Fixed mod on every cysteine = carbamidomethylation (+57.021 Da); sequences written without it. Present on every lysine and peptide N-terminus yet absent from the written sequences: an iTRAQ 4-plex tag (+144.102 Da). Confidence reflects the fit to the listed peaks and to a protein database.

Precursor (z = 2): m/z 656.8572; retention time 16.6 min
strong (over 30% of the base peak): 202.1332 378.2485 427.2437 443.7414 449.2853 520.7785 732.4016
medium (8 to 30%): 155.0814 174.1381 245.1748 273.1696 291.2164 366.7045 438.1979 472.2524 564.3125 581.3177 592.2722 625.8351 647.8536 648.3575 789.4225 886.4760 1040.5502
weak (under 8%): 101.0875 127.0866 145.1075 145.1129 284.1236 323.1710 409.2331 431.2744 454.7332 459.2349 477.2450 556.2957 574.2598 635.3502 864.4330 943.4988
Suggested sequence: GAPGPGPADASK (99%)
Modified residues: only the fixed ones; Formula: C51[13C]6H93N15[15N]2O18; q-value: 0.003; Protein: Filamin-A (FLNA, P21333); Residues: 2548-2559; Taxon: Homo sapiens; Measured neutral mass: 1311.700 Da; Peptide ends: one end was not made by the enzyme
Annotation: y1+ +K = 291.2164, y2+ +S = 378.2485, y3+ +A = 449.2853, y4+ +D = 564.3125, y5+ +A = 635.3502, y6+ +P = 732.4016, y6++ = 366.7045, y7+ +G = 789.4225, y8+ +P = 886.4760, y8++ = 443.7414, y9+ +G = 943.4988, y9++ = 472.2524, y10+ +P = 1040.5502, y10++ = 520.7785, y11++ +A = 556.2957, b1+ +G = 202.1332, b2+ +A = 273.1696, b4+ +PG = 427.2437, b6+ +PG = 581.3177, b9+ +PAD = 864.4330, y3-H2O+ = 431.2744, b4-H2O+ = 409.2331, a1+ = 174.1381, a2+ = 245.1748, prec-H2O++ = 647.8536, int. PG-CO = 127.0866, int. PG = 155.0814, int. PAD = 284.1236, int. APGP = 323.1710, int. PGPAD = 438.1979, int. PGPGPA = 477.2450, prec-H2O++ M+1 = 648.3575

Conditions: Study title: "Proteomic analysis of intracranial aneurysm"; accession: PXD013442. In terms of species, the sample is from Homo sapiens. Recorded for this sample: material: brain vessel tissue; groups in itraq mix: control and three intracranial aneurysm subgroups (pooled). Peptides were generated by digestion with trypsin. Fragment spectra were generated by HCD and measured on LTQ Orbitrap.